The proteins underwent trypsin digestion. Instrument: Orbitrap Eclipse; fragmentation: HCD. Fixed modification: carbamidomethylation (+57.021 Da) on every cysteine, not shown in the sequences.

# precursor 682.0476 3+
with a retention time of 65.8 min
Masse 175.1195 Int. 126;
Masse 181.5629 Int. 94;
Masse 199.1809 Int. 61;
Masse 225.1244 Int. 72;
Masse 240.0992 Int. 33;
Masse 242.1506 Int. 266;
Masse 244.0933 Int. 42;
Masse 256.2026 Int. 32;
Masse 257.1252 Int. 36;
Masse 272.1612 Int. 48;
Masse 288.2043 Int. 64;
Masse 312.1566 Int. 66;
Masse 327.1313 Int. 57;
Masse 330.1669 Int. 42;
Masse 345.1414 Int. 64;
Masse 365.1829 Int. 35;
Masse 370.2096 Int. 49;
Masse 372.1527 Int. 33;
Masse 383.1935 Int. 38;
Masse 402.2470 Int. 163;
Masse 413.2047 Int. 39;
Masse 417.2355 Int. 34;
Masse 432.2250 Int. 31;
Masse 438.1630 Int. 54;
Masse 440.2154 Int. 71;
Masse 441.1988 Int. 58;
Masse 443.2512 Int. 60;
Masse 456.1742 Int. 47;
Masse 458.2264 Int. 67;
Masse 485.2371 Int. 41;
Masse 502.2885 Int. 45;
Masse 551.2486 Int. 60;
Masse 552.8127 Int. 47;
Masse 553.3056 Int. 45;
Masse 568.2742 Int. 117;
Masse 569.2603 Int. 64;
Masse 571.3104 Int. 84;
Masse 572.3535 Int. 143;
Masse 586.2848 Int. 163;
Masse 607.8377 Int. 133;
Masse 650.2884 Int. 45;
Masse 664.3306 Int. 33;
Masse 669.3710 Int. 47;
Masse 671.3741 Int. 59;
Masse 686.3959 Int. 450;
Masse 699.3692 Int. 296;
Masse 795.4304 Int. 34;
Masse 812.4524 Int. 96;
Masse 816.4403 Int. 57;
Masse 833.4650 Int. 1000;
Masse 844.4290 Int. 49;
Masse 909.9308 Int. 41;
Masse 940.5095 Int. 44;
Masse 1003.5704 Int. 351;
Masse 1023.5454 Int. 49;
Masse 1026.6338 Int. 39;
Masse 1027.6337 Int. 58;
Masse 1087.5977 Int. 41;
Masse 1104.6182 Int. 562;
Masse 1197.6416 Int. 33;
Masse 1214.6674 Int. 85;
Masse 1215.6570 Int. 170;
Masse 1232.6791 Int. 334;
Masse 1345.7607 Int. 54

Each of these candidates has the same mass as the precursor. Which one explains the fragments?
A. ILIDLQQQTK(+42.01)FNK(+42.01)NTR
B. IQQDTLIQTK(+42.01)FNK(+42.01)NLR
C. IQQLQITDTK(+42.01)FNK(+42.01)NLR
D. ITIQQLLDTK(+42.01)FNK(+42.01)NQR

The peptide is IQQDTLIQTK(+42.01)FNK(+42.01)NLR (B). The b and y ion matches total 2 for A, 20 for B, 14 for C and 1 for D.

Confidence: 90%
Assigned peaks:
175.12 → y1
225.12 → b2-17
242.15 → b2
244.09 → int. QD
257.13 → int. QQ
272.16 → int. TK(+42.01)
288.20 → y2
312.16 → int. DTL-18
327.13 → int. QDT-18
330.17 → int. DTL
345.14 → int. QDT
370.21 → b3
372.15 → int. QQD
402.25 → y3
417.24 → y6^2
432.23 → int. K(+42.01)FN
443.25 → int. DTLI
458.23 → int. QDTL
485.24 → b4
502.29 → y7^2
552.81 → y8^2
568.27 → b5-18
569.26 → b5-17
572.35 → y4
586.28 → b5
607.84 → y9-18^2
669.37 → y5-17
671.37 → a6
686.40 → y5
699.37 → b6
795.43 → b7-17
812.45 → b7
816.44 → y6-17
833.47 → y6
940.51 → b8
1003.57 → y7
1023.55 → b9-18
1087.60 → y8-17
1104.62 → y8
1214.67 → y9-18
1215.66 → y9-17
1232.68 → y9
1345.76 → y10